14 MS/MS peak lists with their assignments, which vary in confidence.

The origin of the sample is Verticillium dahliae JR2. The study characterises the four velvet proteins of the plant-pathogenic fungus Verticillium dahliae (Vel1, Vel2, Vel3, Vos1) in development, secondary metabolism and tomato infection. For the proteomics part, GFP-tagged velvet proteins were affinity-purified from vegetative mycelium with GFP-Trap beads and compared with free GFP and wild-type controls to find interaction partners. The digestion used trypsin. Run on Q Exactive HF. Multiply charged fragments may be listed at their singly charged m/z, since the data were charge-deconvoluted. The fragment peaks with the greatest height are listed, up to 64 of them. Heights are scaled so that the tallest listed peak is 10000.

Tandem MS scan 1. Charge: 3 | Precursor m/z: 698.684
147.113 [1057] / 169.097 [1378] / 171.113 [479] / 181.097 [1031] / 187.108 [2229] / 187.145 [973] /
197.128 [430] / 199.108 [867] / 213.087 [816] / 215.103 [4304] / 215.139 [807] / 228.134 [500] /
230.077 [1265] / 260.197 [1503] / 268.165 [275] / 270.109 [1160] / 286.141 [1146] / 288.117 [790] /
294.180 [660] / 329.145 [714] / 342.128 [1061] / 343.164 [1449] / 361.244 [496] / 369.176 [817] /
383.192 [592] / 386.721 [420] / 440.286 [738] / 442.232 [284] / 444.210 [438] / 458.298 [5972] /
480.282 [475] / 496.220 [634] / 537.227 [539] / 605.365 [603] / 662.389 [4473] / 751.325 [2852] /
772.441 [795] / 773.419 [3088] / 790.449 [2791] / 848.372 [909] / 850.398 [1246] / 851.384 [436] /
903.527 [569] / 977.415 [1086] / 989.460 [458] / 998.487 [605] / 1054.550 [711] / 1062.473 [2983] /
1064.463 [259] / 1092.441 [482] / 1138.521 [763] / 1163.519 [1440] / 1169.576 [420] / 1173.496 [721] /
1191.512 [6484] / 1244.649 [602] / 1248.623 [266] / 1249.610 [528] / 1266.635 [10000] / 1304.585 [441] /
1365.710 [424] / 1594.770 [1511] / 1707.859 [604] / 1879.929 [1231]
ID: VDATLNDVPDEIQGFPTIK and a sodium ion in place of a proton (+21.982 Da), position not fixed by the fragments
Chance of being right: 90%
Fragment assignments:
y1+	147.113
int. PT-CO	171.113
int. PT-H2O	181.097
a2+	187.108
int. TL-CO	187.145
int. VP	197.128
int. PT	199.108
b2+	215.103
int. TL	215.139
int. LN	228.134
int. ND	230.077
y2+	260.197
int. DAT-H2O	270.109
b3+	286.141
int. DAT	288.117
y5-H2O++	294.180
int. NDV	329.145
int. LND	343.164
y3+	361.244
b4-H2O+	369.176
y7-H2O++	386.721
y4-H2O+	440.286
int. LNDV	442.232
int. TLND	444.210
y4+	458.298
y5+	605.365
y6+	662.389
y7-H2O+	772.441
y7-NH3+	773.419
y7+	790.449
y8+	903.527
y18-NH3++	989.460
b10+	1062.473
a11+	1163.519
y10+	1169.576
b11-H2O+	1173.496
b11+	1191.512
y11-H2O+	1248.623
y11-NH3+	1249.610
y11+	1266.635
b12+	1304.585
y12+	1365.710
y14+	1594.770
y15+	1707.859
y17+	1879.929

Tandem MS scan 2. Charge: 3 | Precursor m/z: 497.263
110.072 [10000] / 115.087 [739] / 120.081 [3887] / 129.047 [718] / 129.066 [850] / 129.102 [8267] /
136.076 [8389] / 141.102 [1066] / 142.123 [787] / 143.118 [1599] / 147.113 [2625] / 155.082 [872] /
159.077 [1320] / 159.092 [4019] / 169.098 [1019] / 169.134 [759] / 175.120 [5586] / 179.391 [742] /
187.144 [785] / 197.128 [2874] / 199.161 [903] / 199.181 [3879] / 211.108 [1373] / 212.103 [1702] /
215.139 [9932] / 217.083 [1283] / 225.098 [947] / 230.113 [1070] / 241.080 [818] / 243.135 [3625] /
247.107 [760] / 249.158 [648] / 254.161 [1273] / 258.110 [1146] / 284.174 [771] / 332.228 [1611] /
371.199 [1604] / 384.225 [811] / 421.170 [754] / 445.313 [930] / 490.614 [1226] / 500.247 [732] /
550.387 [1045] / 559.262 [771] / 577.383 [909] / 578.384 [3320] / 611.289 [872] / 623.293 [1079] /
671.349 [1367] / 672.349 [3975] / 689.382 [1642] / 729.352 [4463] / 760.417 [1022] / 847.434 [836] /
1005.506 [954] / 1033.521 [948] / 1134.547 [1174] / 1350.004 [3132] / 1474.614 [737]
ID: LEITDASAEDLK(cam)K
Chance of being right: 90%
Formula: C63H108N16O25 | Stretches of unproven order: L1-E2, D5-S7, E9-D10
Fragment assignments:
y1-H2O+	129.102
y1+	147.113
int. ASA-H2O	212.103
a2+	215.139
int. ASA	230.113
b2+	243.135
y2+	332.228
y3+	445.313
y10-NH3++	559.262
b12++	672.349
y5+	689.382
y6+	760.417
y9+	1033.521
y10+	1134.547

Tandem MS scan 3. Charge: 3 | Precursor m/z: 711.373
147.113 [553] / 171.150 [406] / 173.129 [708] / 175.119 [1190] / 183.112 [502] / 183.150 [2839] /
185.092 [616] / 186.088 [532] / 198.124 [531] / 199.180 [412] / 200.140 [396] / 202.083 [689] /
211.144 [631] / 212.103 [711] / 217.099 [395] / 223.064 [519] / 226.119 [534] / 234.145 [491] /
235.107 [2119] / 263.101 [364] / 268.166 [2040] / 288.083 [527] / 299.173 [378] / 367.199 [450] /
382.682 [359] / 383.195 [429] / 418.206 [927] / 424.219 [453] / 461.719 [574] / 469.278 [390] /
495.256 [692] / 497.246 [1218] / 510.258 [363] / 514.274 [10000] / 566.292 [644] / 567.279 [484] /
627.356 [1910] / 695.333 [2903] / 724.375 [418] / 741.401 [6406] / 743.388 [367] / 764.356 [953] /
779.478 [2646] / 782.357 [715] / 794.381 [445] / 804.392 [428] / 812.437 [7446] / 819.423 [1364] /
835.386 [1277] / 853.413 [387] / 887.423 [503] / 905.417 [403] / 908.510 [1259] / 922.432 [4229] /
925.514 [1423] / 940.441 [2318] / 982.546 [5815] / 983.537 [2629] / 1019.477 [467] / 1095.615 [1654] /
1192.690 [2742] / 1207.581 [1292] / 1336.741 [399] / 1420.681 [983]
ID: (cam)-APPTAAESASPIGIANLPNQR
Chance of being right: 65%
Fragment assignments:
y1+	175.119
int. PI-CO	183.150
int. SP	185.092
int. AN	186.088
a2+	198.124
int. PI	211.144
int. PN	212.103
b2+	226.119
int. PIG	268.166
int. IAN	299.173
int. PPTA	367.199
b4+	424.219
b5+	495.256
y4-NH3+	497.246
y4+	514.274
b6+	566.292
int. PPTAAE	567.279
y5+	627.356
b7+	695.333
y6-NH3+	724.375
y6+	741.401
b8-H2O+	764.356
b8+	782.357
y7+	812.437
y16++	819.423
b9-H2O+	835.386
b9+	853.413
y8-NH3+	908.510
b10-H2O+	922.432
y8+	925.514
b10+	940.441
y9+	982.546
b11-H2O+	1019.477
y10+	1095.615
y11+	1192.690
b13+	1207.581

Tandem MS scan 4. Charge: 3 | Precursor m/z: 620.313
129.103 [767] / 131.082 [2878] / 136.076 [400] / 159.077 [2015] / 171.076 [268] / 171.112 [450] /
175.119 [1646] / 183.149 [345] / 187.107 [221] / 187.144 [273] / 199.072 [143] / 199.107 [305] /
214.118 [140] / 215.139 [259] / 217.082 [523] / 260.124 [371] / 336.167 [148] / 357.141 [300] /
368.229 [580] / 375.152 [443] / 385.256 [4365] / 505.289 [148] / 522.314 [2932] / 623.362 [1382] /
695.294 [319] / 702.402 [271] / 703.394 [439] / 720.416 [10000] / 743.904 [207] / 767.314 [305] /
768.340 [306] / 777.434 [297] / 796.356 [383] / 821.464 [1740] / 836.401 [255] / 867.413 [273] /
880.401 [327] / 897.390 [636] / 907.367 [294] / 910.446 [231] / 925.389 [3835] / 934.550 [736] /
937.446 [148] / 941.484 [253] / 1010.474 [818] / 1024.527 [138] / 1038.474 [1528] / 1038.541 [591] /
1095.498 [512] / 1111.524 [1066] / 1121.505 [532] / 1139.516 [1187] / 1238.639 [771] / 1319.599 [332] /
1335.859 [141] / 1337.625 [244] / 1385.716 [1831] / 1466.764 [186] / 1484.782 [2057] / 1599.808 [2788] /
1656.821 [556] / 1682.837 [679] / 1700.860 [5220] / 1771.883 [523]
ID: unknown

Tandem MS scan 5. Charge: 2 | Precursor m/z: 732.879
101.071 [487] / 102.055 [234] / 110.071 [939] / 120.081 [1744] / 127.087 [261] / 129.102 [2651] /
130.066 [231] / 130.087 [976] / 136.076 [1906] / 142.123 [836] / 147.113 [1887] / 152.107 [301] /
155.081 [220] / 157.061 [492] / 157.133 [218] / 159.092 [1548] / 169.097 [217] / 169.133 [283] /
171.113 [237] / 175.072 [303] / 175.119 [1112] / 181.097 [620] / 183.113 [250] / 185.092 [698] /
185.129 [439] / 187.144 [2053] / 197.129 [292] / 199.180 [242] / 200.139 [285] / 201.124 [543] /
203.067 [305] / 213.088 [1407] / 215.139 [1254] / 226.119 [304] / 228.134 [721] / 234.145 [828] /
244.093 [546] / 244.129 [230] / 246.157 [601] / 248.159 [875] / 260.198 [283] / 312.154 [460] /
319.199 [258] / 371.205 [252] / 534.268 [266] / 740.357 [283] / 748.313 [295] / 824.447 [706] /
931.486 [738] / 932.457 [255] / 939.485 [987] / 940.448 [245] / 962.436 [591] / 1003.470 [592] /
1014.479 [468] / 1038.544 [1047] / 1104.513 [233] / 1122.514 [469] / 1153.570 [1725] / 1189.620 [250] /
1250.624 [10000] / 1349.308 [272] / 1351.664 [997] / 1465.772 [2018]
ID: LTPDVDALDIAATK with a sodium ion in place of a proton (+21.982 Da); the site is not settled
Chance of being right: 90%
Fragment assignments:
y1-H2O+	129.102
y1-NH3+	130.087
y1+	147.113
int. AL-CO	157.133
int. PD-CO	185.092
int. AL	185.129
a2+	187.144
b2-H2O+	197.129
int. PD	213.088
b2+	215.139
int. AAT-H2O	226.119
int. AAT	244.129
y2+	248.159
int. PDV	312.154
y3+	319.199
y8+	824.447
y9+	939.485
b9+	962.436
y10+	1038.544
y11+	1153.570
y12+	1250.624
y13+	1351.664

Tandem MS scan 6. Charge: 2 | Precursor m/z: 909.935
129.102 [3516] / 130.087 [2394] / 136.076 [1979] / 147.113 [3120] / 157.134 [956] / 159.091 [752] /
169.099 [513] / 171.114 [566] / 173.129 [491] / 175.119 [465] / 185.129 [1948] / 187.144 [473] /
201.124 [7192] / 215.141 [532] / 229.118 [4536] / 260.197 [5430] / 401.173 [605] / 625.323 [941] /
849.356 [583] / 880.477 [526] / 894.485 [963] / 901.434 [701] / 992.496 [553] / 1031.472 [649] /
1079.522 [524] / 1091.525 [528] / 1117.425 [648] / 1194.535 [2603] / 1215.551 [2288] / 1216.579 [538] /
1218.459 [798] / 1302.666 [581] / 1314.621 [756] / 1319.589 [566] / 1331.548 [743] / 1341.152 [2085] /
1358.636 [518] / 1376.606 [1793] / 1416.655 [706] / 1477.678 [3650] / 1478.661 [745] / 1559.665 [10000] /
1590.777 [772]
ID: DILTGDELISDSYDLK with a sodium ion in place of a proton (+21.982 Da); the site is not settled
Chance of being right: 90%
Fragment assignments:
y1-H2O+	129.102
y1-NH3+	130.087
imm. Y	136.076
y1+	147.113
int. LT-CO	187.144
a2+	201.124
int. LT	215.141
b2+	229.118
y2+	260.197
y5+	625.323
p-NH3++	901.434
b9+	992.496
b10+	1079.522
b11+	1194.535
y11+	1319.589
y12+	1376.606
y13+	1477.678
b14+	1559.665
y14+	1590.777

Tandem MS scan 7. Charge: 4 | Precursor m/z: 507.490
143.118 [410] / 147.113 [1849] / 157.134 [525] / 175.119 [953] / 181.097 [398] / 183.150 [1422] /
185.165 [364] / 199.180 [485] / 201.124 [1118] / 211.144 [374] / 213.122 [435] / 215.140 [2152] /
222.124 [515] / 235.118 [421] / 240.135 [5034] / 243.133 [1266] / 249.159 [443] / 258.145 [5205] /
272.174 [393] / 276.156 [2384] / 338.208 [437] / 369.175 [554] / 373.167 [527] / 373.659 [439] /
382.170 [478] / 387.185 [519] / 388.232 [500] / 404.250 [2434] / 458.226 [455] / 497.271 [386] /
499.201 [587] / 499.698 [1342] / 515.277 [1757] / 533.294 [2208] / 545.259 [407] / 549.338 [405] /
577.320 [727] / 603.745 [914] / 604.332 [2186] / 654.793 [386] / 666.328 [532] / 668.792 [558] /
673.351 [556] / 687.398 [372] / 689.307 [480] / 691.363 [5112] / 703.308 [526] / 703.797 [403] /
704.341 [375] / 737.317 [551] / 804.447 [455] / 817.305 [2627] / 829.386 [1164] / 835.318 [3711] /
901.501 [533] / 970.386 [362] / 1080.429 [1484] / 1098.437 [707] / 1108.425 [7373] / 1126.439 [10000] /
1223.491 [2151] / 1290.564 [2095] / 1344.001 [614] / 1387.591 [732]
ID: ELLYYDYQPLSAEKEK and a potassium ion in place of a proton (+37.956 Da), position not fixed by the fragments
Chance of being right: 90%
Fragment assignments:
y1+	147.113
int. PL-CO	183.150
int. LS	201.124
int. PL	211.144
a2+	215.140
b2+	243.133
y2-H2O+	258.145
y2+	276.156
b3-H2O+	338.208
int. EKE-H2O	369.175
int. EKE	387.185
y3+	404.250
int. AEKE	458.226
y9++	515.277
y4+	533.294
y5+	604.332
y6-H2O+	673.351
y6+	691.363
y7+	804.447
b6-H2O+	817.305
b6+	835.318
y8+	901.501
b8-H2O+	1108.425
b8+	1126.439
b9+	1223.491

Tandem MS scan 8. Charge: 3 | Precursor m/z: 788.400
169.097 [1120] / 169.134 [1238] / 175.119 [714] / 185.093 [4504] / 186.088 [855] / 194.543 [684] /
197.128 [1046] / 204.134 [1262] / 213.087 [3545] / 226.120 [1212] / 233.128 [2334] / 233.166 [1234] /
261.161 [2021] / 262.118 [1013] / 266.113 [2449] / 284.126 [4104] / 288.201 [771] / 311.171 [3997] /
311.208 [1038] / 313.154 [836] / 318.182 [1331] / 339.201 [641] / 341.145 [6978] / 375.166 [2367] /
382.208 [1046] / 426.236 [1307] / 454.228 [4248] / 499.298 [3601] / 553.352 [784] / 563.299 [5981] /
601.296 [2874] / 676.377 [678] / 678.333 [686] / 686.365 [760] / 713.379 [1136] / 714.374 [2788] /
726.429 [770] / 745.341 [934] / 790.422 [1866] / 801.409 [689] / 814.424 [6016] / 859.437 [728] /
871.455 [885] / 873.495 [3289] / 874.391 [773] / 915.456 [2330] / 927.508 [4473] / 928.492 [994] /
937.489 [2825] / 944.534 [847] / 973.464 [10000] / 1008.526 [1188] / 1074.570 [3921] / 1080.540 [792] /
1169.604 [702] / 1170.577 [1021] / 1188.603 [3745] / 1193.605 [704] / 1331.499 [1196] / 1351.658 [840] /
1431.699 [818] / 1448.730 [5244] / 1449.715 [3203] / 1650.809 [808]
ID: no confident match

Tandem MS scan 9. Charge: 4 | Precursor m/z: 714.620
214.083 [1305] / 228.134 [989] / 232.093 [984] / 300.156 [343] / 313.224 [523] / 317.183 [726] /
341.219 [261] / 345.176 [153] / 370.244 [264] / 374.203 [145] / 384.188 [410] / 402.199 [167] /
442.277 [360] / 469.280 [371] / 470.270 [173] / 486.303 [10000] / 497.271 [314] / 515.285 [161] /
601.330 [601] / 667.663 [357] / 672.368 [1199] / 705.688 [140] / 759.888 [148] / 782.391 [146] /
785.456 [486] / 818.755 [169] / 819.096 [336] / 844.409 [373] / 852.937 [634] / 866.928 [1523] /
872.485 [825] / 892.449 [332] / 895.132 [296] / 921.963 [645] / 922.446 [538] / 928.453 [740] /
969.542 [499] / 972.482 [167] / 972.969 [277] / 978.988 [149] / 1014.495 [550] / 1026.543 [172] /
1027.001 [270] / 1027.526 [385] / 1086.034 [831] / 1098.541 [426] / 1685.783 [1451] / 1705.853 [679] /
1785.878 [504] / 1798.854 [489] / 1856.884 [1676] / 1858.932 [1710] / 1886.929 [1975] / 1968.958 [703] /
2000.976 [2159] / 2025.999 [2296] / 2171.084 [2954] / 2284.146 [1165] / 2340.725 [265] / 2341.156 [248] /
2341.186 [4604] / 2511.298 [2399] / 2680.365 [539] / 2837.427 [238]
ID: not identified

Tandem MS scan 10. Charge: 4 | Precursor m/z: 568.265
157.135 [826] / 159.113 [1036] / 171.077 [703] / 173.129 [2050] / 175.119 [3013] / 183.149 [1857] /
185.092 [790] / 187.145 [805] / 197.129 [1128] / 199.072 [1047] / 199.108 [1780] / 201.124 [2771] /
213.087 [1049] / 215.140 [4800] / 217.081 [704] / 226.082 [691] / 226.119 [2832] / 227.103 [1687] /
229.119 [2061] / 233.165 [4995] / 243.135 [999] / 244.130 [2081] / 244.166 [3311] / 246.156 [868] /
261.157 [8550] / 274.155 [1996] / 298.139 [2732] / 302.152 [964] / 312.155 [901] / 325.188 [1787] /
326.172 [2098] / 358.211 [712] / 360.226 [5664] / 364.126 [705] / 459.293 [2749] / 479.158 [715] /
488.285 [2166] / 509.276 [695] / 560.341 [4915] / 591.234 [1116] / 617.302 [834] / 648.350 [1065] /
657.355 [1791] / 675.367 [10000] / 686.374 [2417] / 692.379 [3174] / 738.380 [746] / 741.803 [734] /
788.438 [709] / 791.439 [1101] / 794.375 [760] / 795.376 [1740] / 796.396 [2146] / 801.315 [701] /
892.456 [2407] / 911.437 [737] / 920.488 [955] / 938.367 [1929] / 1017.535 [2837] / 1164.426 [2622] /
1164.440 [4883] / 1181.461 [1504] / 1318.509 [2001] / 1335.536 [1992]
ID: QDHN(deam)GFTHQDPGFLDTVVNK
Chance of being right: 90%
Formula: C99H144N28O34 | Stretches of unproven order: Q1-T7, Q9-D10, P11-G12, N19-K20
Fragment assignments:
int. TV-CO	173.129
int. DP-CO	185.092
int. DT-H2O	199.072
int. TV	201.124
int. DP	213.087
int. DT	217.081
b2-H2O+	226.082
int. LD	229.119
y2-NH3+	244.130
y2+	261.157
int. PGF	302.152
y3+	360.226
b3-NH3+	364.126
y4+	459.293
b4-NH3+	479.158
y5+	560.341
b10++	591.234
y6-H2O+	657.355
y6+	675.367
b13++	741.803
b7+	801.315
b8+	938.367
b10-NH3+	1164.440
b10+	1181.461
b12-NH3+	1318.509
b12+	1335.536

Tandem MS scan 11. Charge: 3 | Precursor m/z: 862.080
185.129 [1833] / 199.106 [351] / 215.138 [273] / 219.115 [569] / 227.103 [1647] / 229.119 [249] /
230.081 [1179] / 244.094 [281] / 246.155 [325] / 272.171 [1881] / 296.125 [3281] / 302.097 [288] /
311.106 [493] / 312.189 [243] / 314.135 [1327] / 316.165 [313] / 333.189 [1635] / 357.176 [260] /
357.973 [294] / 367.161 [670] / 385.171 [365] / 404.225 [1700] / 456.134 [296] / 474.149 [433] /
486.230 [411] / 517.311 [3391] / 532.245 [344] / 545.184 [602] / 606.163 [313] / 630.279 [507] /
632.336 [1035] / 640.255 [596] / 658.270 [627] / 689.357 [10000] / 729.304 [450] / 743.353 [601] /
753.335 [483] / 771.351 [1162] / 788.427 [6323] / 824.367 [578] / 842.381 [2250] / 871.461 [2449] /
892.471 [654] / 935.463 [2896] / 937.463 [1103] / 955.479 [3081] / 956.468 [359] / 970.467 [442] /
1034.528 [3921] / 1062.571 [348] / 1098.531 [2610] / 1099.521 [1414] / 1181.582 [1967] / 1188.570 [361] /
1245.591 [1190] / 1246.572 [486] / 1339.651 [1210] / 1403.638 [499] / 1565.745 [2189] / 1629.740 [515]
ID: AILN(deam)GEGDALPESAFYM(ox)VGDLASAR
Chance of being right: 90%
Formula: C112H174N28O40S | Stretches of unproven order: A1-I2, L3-D8, P11-E12, S13-A14, A24-R25
Fragment assignments:
b2+	185.129
int. PE-CO	199.106
int. AF	219.115
int. PE	227.103
int. LN(deam)	229.119
int. GEG	244.094
y2+	246.155
int. PES-H2O	296.125
int. N(deam)GE	302.097
int. YM(ox)	311.106
int. PES	314.135
y3-NH3+	316.165
y3+	333.189
int. GDAL	357.176
int. PESA	385.171
y4+	404.225
y5+	517.311
int. PESAF	532.245
y6+	632.336
y7+	689.357
a8+	743.353
b8-H2O+	753.335
b8+	771.351
y8+	788.427
b9-H2O+	824.367
b9+	842.381
y9-CH4SO+	871.461
y9+	935.463
b10-H2O+	937.463
b10+	955.479
b11-H2O+	1034.528
y10+	1098.531
b12+	1181.582
y11+	1245.591
b14+	1339.651
y13+	1403.638
y15+	1629.740

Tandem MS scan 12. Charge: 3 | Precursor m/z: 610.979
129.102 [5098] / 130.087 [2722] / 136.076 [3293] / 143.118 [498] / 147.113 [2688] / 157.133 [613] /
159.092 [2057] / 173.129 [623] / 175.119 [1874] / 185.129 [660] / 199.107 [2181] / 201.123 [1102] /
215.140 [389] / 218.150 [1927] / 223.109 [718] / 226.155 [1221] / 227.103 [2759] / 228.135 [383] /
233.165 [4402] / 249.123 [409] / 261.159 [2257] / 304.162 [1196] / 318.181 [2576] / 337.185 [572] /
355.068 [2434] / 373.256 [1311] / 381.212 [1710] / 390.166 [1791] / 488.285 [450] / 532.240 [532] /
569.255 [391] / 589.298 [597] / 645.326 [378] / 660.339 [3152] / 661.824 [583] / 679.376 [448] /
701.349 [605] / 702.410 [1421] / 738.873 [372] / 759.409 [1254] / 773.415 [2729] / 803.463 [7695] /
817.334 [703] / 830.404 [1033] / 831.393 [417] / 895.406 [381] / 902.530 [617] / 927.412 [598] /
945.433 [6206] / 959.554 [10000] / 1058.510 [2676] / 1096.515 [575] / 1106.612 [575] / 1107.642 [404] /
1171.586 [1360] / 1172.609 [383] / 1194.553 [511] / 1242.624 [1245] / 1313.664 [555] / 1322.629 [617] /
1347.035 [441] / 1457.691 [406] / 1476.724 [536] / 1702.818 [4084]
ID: KPEYAALIDEAVQYAK with a sodium ion in place of a proton (+21.982 Da); the site is not settled
Chance of being right: 90%
Fragment assignments:
y1-H2O+	129.102
y1-NH3+	130.087
imm. Y	136.076
y1+	147.113
y2-NH3+	201.123
y2+	218.150
b2+	226.155
b3-H2O+	337.185
y3+	381.212
int. PEY	390.166
int. PEYAA	532.240
b5+	589.298
int. PEYAAL	645.326
b6+	660.339
b12++	661.824
y6+	679.376
y13++	738.873
b7+	773.415
y7+	830.404
y8-H2O+	927.412
y8+	945.433
y9+	1058.510
y10+	1171.586
y11+	1242.624
y12+	1313.664
y13+	1476.724
y15+	1702.818

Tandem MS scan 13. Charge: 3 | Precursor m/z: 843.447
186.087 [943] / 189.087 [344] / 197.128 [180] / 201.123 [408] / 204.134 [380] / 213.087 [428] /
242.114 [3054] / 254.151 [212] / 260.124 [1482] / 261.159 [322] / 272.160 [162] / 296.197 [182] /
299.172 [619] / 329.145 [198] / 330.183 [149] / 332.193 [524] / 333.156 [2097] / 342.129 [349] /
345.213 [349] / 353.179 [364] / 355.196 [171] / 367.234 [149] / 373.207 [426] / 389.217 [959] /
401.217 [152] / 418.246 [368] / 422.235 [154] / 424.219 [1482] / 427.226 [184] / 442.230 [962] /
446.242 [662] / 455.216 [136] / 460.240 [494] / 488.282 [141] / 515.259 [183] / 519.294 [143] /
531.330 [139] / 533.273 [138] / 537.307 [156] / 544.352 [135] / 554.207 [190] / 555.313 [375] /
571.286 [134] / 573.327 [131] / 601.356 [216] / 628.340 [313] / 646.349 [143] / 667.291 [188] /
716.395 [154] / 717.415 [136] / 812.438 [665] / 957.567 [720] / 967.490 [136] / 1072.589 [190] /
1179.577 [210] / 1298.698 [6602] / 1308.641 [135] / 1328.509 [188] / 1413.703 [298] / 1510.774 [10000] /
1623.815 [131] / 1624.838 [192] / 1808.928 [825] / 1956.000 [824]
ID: no reliable match

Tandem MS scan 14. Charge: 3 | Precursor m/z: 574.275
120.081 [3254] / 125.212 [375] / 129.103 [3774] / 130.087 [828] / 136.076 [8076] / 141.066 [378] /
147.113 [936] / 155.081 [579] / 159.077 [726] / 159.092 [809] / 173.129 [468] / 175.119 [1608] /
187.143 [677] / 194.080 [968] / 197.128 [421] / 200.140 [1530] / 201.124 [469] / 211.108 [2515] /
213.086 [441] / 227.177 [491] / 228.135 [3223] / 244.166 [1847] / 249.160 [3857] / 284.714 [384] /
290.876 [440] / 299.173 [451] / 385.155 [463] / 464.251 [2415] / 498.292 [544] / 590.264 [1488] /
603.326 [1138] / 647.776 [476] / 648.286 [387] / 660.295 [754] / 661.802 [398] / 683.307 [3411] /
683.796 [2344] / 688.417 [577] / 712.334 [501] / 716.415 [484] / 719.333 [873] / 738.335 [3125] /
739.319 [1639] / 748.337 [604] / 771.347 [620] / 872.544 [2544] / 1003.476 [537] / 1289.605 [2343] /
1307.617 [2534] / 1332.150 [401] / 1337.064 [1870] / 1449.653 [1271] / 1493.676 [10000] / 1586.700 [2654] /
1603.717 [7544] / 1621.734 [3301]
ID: VQADYLSLTVEGPYK + a calcium ion in place of two protons (+37.947 Da) (site open)
Chance of being right: 40%
Fragment assignments:
y1-H2O+	129.103
y1-NH3+	130.087
imm. Y	136.076
y1+	147.113
int. GP	155.081
int. LS-CO	173.129
a2+	200.140
int. LS	201.124
b2-NH3+	211.108
b2+	228.135
b3+	299.173
y4+	464.251
y13-H2O++	738.335
y11-H2O+	1289.605
y11+	1307.617
y13+	1493.676
y14-H2O+	1603.717
y14+	1621.734